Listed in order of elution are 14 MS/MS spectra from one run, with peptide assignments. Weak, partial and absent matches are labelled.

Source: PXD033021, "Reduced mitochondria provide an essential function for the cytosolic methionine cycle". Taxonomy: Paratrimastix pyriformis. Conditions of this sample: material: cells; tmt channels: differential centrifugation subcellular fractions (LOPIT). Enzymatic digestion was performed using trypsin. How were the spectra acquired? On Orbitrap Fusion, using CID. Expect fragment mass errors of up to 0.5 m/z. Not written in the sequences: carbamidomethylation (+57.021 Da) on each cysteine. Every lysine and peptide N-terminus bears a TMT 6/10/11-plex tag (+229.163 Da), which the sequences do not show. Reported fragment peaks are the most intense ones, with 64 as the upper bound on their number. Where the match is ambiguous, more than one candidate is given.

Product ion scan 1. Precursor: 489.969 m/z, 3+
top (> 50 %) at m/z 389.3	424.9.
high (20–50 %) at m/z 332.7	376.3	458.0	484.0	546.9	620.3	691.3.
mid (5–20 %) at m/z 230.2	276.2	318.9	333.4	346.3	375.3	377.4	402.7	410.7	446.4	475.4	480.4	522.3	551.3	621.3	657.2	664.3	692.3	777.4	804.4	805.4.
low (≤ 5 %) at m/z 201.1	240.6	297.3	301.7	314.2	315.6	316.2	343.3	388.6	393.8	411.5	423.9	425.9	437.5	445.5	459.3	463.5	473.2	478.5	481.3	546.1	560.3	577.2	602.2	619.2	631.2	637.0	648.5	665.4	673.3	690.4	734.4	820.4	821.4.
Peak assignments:
376.3: y1 +K
620.3: y3 +ED
691.3: y4 +A
346.3: y4 2+
804.4: y5 +L
402.7: y5 2+
459.3: y6 2+ +L
343.3: b1 +L
551.3: b3 +HA
276.2: b3 2+
664.3: b4 +L
332.7: b4 2+
777.4: b5 +L
389.3: b5 2+
424.9: b6 2+ +A
546.9: b8 2+ +ED
473.2: y2-H2O
480.4: b7-H2O 2+ or b2
484.0: parent-H2O 3+
377.4: y1 M+1
621.3: y3 M+1
665.4: b4 M+1
692.3: y4 M+1
805.4: y5 M+1
Peptide: LHALLAEDK - very strong, 99%
Formula: C61[13C]8H116N14[15N]2O18
Theoretical neutral mass: 1466.8863 Da
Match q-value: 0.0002
Order not shown by the fragments: H2-A3, E7-D8

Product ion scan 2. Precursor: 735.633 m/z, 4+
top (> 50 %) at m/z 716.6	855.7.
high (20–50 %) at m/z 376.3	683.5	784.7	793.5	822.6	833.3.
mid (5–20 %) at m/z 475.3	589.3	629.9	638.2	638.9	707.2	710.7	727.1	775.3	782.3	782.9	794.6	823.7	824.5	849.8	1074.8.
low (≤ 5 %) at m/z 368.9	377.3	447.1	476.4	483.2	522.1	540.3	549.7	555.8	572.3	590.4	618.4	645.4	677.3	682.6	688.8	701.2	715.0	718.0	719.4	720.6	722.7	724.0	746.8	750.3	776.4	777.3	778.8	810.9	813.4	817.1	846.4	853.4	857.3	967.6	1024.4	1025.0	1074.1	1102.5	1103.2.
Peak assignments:
376.3: y1 +K
475.3: y2 +V
589.3: y3 +N
793.5: y5 +GF
813.4: b5
746.8: b11 2+
833.3: b13 2+ +AT
967.6: b16 2+ +PGD
1074.1: b18 2+ +NV
716.6: b18 3+
1102.5: b19 2+ +G
784.7: b20 3+ +F
822.6: b21 3+ +N
855.7: b22 3+ +V
377.3: y1 M+1
476.4: y2 M+1
590.4: y3 M+1
794.6: y5 M+1
Peptide: SVEMHHTALEQATPGDNVGFNVK - very strong, 99%
Formula: C122[13C]8H205N33[15N]2O40S
Theoretical neutral mass: 2938.5013 Da
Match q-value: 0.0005
Order not shown by the fragments: S1-H5, H6-Q11, A12-T13, P14-D16, N17-V18

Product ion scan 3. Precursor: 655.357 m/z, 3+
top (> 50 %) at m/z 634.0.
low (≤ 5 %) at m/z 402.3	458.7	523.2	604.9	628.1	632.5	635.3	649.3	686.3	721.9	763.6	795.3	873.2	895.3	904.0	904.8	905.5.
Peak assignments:
402.3: b3 2+ +KSE
523.2: b5 2+ +IE
721.9: b8 2+ +YYA
Peptide: KSEIEYYAM[Oxidation]LSR - strong, 90%
Formula: C82[13C]8H144N18[15N]2O26S
Theoretical neutral mass: 1963.0490 Da
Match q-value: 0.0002
Organism: Paratrimastix pyriformis
Order not shown by the fragments: K1-E3, I4-E5, Y6-A8, M9-R12

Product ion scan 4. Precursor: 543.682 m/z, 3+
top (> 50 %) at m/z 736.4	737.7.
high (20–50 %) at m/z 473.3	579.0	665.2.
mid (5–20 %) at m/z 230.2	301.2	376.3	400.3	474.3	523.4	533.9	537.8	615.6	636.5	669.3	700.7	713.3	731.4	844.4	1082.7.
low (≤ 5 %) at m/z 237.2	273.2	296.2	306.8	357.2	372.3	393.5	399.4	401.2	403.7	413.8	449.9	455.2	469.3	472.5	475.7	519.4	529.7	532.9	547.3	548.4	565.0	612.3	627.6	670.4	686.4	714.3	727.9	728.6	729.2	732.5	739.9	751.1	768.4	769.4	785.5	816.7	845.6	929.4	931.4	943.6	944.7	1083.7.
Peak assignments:
376.3: y1 +K
473.3: y2 +P
686.4: y4 +GR
785.5: y5 +V
449.9: y6 2+ +I
1082.7: y8 +PS
615.6: y9 2+ +F
665.2: y10 2+ +V
301.2: b1 +A
400.3: b2 +V
547.3: b3 +F
731.4: b5 +PS
844.4: b6 +I
943.6: b7 +V
579.0: b9 2+ +GR
627.6: b10 2+ +P
612.3: y3-NH3
669.3: y4-NH3
713.3: b5-H2O
357.2: b5-H2O 2+
413.8: b6-H2O 2+
273.2: a1
372.3: a2
519.4: a3
537.8: parent-H2O 3+
401.2: b2 M+1
474.3: y2 M+1
670.4: y4-NH3 M+1
714.3: b5-H2O M+1
732.5: b5 M+1
944.7: b7 M+1
1083.7: y8 M+1
Peptide: AVFPSIVGRPK - very strong, 99%
Formula: C71[13C]8H131N17[15N]2O17
Theoretical neutral mass: 1628.0179 Da
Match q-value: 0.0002
Organism: Paratrimastix pyriformis
Order not shown by the fragments: P4-S5, G8-R9

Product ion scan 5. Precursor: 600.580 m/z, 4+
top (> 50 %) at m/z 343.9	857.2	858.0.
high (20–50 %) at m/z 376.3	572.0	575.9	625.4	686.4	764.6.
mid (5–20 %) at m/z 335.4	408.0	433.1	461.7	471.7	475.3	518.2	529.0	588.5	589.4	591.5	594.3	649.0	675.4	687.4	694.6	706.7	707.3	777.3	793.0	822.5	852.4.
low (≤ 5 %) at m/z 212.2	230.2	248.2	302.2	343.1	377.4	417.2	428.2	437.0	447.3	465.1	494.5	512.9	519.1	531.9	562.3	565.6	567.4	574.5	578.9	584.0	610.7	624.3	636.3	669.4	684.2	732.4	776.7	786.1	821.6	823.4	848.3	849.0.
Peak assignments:
376.3: y1 +K
475.3: y2 +V
589.4: y3 +N
686.4: y4 +P
343.9: y4 2+
518.2: b9 2+
707.3: b12 2+ +DVY
764.6: b13 2+ +D
793.0: b14 2+ +G
857.2: b15 2+ +E
575.9: b10 2+ or y8 2+
625.4: y9 2+ or b11 2+
377.4: y1 M+1
687.4: y4 M+1
Peptide: THAIAGAALDVYDGEPNVK - very strong, 99%
Formula: C101[13C]8H173N25[15N]2O33
Theoretical neutral mass: 2398.2898 Da
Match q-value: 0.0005
Organism: Paratrimastix pyriformis
Order not shown by the fragments: T1-L9, D10-Y12

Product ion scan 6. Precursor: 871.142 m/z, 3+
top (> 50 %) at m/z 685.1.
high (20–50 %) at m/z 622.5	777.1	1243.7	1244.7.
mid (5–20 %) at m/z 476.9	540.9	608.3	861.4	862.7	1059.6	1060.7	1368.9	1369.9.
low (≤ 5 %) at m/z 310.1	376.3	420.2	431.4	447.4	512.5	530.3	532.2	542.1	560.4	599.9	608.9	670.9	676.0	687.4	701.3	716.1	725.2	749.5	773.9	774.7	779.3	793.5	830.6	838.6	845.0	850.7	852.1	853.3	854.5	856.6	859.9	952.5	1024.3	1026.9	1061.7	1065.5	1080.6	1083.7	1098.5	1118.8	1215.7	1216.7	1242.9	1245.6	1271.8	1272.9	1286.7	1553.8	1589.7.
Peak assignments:
376.3: y1 +K
447.4: y2 +A
431.4: y6 2+
1059.6: y8 +PT
1271.8: y10 +PD
1368.9: y11 +P
685.1: y11 2+
701.3: b4
838.6: b5 +H
952.5: b6 +N
476.9: b6 2+
512.5: b7 2+ +A
540.9: b8 2+ +G
1243.7: b9 +Y
622.5: b9 2+
670.9: b10 2+ +P
777.1: b12 2+ +PD
1118.8: b19 2+
1060.7: y8 M+1
1244.7: b9 M+1
1272.9: y10 M+1
1369.9: y11 M+1
Peptide: NLMLHNAGYPPDPTPGFIAK - very strong, 99%
Formula: C115[13C]8H189N27[15N]2O31S
Theoretical neutral mass: 2610.4034 Da
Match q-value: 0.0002
Organism: Paratrimastix pyriformis
Order not shown by the fragments: N1-L4, P11-D12, P13-T14, P15-I18

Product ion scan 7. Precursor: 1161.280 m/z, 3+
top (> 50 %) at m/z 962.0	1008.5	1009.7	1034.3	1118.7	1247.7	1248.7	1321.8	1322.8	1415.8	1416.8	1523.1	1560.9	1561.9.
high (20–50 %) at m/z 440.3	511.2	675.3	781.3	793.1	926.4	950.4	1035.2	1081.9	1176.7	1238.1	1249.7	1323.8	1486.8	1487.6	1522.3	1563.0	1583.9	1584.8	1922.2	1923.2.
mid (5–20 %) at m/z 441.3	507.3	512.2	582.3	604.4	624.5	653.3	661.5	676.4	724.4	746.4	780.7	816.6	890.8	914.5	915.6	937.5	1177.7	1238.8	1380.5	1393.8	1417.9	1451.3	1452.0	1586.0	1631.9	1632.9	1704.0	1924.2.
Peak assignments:
440.3: y4
511.2: y5 +A
582.3: y6 +A
653.3: y7 +A
724.4: y8 +A
1321.8: y15
661.5: y15 2+
1560.9: y18 +PAA
781.3: y18 2+
1631.9: y19 +A
816.6: y19 2+
950.4: y22 2+ +PVA
1034.3: y24 2+ +PA
1238.1: y29 2+
937.5: b7
1008.5: b8 +A
1176.7: b10 +PA
1247.7: b11 +A
624.5: b11 2+
1415.8: b13 +PA
1583.9: b15 +PA
926.4: b18 2+ +PVA
1922.2: b19 +A
962.0: b19 2+
1393.8: y33-H2O 2+
441.3: y4 M+1
512.2: y5 M+1
1177.7: b10 M+1
1248.7: b11 M+1
1322.8: y15 M+1
1416.8: b13 M+1
1584.8: b15 M+1
1923.2: b19 M+1
Peptide: YAITDGSAPAAPAPAPVAAPAAPATAADAAAAAPAPR - strong, 90%
Formula: C152[13C]4H246N41[15N]O48
Theoretical neutral mass: 3480.8204 Da
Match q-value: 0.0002
Organism: Paratrimastix pyriformis
Order not shown by the fragments: Y1-S7, P9-A10, P12-A13, P14-A15, P16-A18, P20-A22, P23-A29, P34-R37

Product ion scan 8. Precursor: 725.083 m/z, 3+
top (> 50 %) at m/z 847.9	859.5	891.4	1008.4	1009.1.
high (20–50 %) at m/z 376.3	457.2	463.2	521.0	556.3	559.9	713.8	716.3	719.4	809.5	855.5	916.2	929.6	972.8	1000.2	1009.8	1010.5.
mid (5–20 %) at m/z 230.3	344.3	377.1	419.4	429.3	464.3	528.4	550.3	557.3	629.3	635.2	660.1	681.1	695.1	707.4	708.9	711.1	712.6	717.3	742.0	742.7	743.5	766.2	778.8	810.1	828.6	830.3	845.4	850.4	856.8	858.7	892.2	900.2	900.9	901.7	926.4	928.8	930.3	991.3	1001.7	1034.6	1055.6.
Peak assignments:
845.4: y5
559.9: y7 2+ +CI
660.1: y9 2+ +AE
716.3: y10 2+ +I
809.5: y11 2+ +W
859.5: y12 2+ +V
344.3: b1 +N
457.2: b2 +I
556.3: b3 +V
855.5: b5 +WI
926.4: b6 +A
1055.6: b7 +E
1000.2: b13 2+
429.3: a2
528.4: b7 2+ or a3
719.4: parent-H2O 3+
557.3: b3 M+1
Peptide: NIVWIAECIAQNKR - strong, 95%
Formula: C91[13C]8H163N25[15N]2O25S
Theoretical neutral mass: 2172.2243 Da
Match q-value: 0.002
Organism: Paratrimastix pyriformis
Order not shown by the fragments: C8-I9, A10-K13

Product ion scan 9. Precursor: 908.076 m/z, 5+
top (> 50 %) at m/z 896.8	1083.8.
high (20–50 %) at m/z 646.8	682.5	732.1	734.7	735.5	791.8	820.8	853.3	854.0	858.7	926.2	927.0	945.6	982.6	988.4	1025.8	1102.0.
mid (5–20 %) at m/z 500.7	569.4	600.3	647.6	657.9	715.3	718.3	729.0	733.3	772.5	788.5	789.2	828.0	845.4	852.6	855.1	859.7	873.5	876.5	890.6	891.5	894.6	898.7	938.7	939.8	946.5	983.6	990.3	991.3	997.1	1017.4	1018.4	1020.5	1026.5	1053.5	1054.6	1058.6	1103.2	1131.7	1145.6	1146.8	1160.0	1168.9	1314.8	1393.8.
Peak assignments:
788.5: y5
938.7: y15 2+
772.5: y19 3+
791.8: y20 3+ +G
858.7: y22 3+ +NS
945.6: y24 3+ +FI
1025.8: y26 3+ +LQ
1058.6: y27 3+ +V
845.4: b6
1017.4: b8 +TA
1145.6: b9 +Q
682.5: b11 2+ +M[Oxidation]A
732.1: b12 2+ +V
926.2: b15 2+ +LQF
1146.8: b9 M+1
Peptide: VAMQDATAQM[Oxidation]AVLQFINSGLPQTAVPATVHCDHLIDAK - strong, 85% or something unlisted - very weak, 15%
Formula: C192[13C]8H325N51[15N]2O60S3
Theoretical neutral mass: 4535.3381 Da
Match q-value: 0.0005
Order not shown by the fragments: V1-A6, T7-A8, M10-A11, L13-Q14, N17-S18, L20-T23, A24-H33, L34-K38

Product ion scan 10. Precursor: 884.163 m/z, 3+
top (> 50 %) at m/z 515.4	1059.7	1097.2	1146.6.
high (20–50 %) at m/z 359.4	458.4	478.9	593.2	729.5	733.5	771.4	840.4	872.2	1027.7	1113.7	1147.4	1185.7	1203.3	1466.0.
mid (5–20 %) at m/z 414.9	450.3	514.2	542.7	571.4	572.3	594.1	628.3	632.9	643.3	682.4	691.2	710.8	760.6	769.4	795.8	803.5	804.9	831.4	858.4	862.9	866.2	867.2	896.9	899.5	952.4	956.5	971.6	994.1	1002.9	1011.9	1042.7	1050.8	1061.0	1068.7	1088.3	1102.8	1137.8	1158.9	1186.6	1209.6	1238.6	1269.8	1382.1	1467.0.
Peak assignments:
359.4: y3 +IAR
458.4: y4 +V
515.4: y5 +G
628.3: y6 +L
729.5: y7 +T
858.4: y8 +E
971.6: y9 +L
1042.7: y10 +A
1113.7: y11 +A
1269.8: y13 +GV
1466.0: y15 +PV
733.5: y15 2+
572.3: b4
643.3: b5 +A
771.4: b7 +GA
899.5: b9 +GA
956.5: b10 +G
1027.7: b11 +A
1185.7: b13 +GT
691.2: b15 2+ +PV
769.4: b17 2+ +GV
804.9: b18 2+ +A
896.9: b20 2+ +AL
1068.7: b23 2+ +ETL
1097.2: b24 2+ +G
1203.3: b26 2+ +VI
632.9: b14-H2O 2+
760.6: b17-H2O 2+
1059.7: b23-H2O 2+
1088.3: b24-H2O 2+
682.4: b6-H2O or b15-H2O 2+
840.4: b19 2+ or y8-H2O
1137.8: b25-H2O 2+ or y27-H2O 2+
1146.6: y27 2+ or b25 2+
1186.6: b13 M+1
1467.0: y15 M+1
Peptide: EAAAAGAGAGAGTPVGVAALETLGVIAR - very strong, 99%
Formula: C112[13C]4H197N32[15N]O37
Theoretical neutral mass: 2649.4653 Da
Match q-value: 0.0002
Organism: Paratrimastix pyriformis
Order not shown by the fragments: E1-A4, G6-A7, G8-A9, G12-T13, P14-V15, G16-V17, A27-R28

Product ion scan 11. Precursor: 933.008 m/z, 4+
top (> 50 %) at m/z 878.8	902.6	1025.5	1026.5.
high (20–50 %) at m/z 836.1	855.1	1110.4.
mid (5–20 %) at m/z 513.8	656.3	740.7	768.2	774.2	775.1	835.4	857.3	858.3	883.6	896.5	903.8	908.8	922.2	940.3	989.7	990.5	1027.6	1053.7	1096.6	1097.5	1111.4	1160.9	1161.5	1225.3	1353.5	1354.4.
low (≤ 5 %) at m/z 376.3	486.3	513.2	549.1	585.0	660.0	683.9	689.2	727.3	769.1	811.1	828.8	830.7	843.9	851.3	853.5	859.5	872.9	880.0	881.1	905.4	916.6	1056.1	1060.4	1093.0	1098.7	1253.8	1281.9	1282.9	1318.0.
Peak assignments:
1025.5: y11
896.5: b6
989.7: b14 2+
1110.4: b17 2+ +AGL
1160.9: b18 2+ +T
1096.6: y12 or y24 2+
1026.5: y11 M+1
Peptide: M[Oxidation]LYGDANKVALDIVAGLTQGGAAPAPAAAAATER - strong, 90%
Formula: C157[13C]8H272N42[15N]2O51S
Theoretical neutral mass: 3727.9973 Da
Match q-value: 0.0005
Organism: Paratrimastix pyriformis
Order not shown by the fragments: M1-A6, N7-V14, A15-L17, Q19-A23, P24-R34

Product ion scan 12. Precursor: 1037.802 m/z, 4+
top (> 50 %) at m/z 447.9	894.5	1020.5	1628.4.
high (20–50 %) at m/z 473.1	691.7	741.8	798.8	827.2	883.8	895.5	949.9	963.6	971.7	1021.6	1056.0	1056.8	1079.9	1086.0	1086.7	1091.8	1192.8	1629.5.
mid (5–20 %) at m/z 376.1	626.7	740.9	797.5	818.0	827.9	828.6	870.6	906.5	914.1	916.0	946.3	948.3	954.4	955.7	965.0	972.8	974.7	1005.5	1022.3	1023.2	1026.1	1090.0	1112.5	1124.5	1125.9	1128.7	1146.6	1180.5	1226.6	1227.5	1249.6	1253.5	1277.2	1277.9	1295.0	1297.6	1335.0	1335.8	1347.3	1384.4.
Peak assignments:
376.1: y1 +K
473.1: y2 +P
797.5: y5 +PLN
894.5: y6 +P
447.9: y6 2+
1124.5: y8 +TE
914.1: y14 2+
1112.5: y18 2+
1277.2: y21 2+ +GLC
1335.0: y22 2+ +D
1384.4: y23 2+ +V
626.7: b8 2+
740.9: b10 2+ +EV
883.8: b13 2+ +DGL
963.6: b14 2+ +C
1295.0: b20 2+
1086.0: b26 3+
1020.5: y16 2+ or b15 2+
1056.0: y17 2+ or b16 2+
895.5: y6 M+1
Peptide: LVYHTFFDEVDGLCIAPDEHPLLLTEPPLNPK - very strong, 99%
Formula: C187[13C]8H297N41[15N]2O54S
Theoretical neutral mass: 4147.1746 Da
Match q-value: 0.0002
Organism: Paratrimastix pyriformis
Order not shown by the fragments: L1-D8, G12-L13, I15-D18, E19-H20, P21-L24, T25-E26, P28-N30

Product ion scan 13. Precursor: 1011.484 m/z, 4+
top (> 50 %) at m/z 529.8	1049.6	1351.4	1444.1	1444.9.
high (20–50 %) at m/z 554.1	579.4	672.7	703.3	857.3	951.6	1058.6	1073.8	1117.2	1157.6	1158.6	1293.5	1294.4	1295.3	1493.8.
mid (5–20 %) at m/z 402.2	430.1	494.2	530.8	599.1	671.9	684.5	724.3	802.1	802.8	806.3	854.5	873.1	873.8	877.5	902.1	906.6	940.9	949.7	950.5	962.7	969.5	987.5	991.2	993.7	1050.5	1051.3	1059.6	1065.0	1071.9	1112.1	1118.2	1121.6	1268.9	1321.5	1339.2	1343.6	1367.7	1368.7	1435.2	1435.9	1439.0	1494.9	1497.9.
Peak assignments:
554.1: y4
724.3: y6 +AV
1049.6: y9 +PVE
1367.7: y12 +GNF
684.5: y12 2+
949.7: y18 2+
1444.1: y27 2+
703.3: b5
987.5: b8 +VAN
1058.6: b9 +A
529.8: b9 2+
1157.6: b10 +V
579.4: b10 2+
1343.6: b11 +W
951.6: b17 2+
1073.8: b19 2+ +ML
1117.2: b20 2+ +S
1497.9: b28 2+
1112.1: y21-H2O 2+
969.5: b8-H2O
1294.4: b24-H2O 2+
402.2: a2 or b6 2+
1293.5: y25 2+ or y11-NH3
1050.5: y9 M+1
1059.6: b9 M+1
1368.7: y12 M+1
Peptide: AEASDVANAVWDGTDAVMLSAETAAGNFPVEAVTM[Oxidation]MR - weak, 50% or AEASDVANAVWDGTDAVMLSAETAAGNFPVEAVTMM[Oxidation]R - weak, 50%

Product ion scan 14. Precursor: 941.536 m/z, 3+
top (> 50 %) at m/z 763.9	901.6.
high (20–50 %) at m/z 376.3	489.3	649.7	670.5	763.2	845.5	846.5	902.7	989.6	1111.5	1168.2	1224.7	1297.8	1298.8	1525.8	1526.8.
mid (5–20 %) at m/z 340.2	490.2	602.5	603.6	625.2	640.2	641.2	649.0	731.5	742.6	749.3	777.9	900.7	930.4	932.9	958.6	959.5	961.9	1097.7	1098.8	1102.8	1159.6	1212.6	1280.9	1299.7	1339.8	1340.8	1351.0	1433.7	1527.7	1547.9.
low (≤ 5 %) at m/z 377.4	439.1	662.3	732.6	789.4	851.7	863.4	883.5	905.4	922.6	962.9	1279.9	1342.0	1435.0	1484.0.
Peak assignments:
376.3: y1 +K
489.3: y2 +L
602.5: y3 +L
731.5: y4 +E
845.5: y5 +N
958.6: y6 +I
1297.8: y9 +PEL
649.7: y9 2+
1484.0: y10 +W
742.6: y10 2+
863.4: y12 2+ +NQ
961.9: y14 2+ +PV
901.6: b6
1097.7: b8 +PV
1339.8: b10 +NQ
670.5: b10 2+
1525.8: b11 +W
763.9: b11 2+
932.9: b14 2+ +PEL
989.6: b15 2+ +I
1111.5: b17 2+ +NE
1279.9: y9-H2O
883.5: b6-H2O
377.4: y1 M+1
490.2: y2 M+1
603.6: y3 M+1
732.6: y4 M+1
902.7: b6 M+1
959.5: y6 M+1
1098.8: b8 M+1
1298.8: y9 M+1
1340.8: b10 M+1
1526.8: b11 M+1
Peptide: IGVCEIPVNQWPELINELLK - very strong, 99%
Formula: C124[13C]8H214N28[15N]2O35S
Theoretical neutral mass: 2821.5818 Da
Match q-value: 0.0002
Organism: Paratrimastix pyriformis
Order not shown by the fragments: I1-I6, P7-V8, N9-Q10, P12-L14